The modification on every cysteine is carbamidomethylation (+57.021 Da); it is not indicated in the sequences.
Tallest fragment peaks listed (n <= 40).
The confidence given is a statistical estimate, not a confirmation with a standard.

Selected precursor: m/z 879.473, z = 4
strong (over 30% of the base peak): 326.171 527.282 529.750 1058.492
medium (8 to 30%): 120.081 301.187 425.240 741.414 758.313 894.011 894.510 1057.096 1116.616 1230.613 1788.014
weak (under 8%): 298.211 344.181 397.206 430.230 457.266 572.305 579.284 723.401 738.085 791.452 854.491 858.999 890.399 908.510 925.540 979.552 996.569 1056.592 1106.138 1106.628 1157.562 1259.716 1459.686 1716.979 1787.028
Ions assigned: 120.08 [immonium F], 298.21 [int(IIA)], 301.19 [y3], 326.17 [b3-18], 344.18 [b3], 397.21 [int(APLD)], 425.24 [int(PLDV)], 430.23 [y4], 457.27 [b4], 529.75 [y11^2+], 572.31 [int(PLDVF)], 579.28 [y12^2+], 723.40 [b7-18], 741.41 [b7], 854.49 [b8], 890.40 [y9], 894.01 [b18^2+], 894.51 [b18^2+ iso1], 908.51 [b9-17], 925.54 [b9], 979.55 [b10-17], 996.57 [b10], 1056.59 [b21^2+], 1057.10 [b21^2+ iso1], 1058.49 [y11], 1157.56 [y12], 1787.03 [b18]
Leading candidate: ETIIANVIAAPARPNAIAPLDVFVPAGNTGMEPGK
Confidence: 90%
Mods: none | Molecular formula: C157H256N42O47S | Theoretical neutral mass: 3513.8654 Da | Backbone bonds with an ion: 13 of 34 | Source protein: Large ribosomal subunit protein uL10 (rpp0, O74864) | Protein positions: 98-132 | Precursor neutral mass: 3513.863 Da | Stretches of unproven order: E1-I3, A5-V7, P11-A18, P19-D21, V22-F23, P25-A26, G27-M31, P33-K35

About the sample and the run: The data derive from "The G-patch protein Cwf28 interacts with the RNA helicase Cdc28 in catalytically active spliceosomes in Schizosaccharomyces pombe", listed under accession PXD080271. organism=Schizosaccharomyces pombe. Protease: trypsin. For these measurements the instrument was LTQ Orbitrap Elite and fragmentation was done by HCD.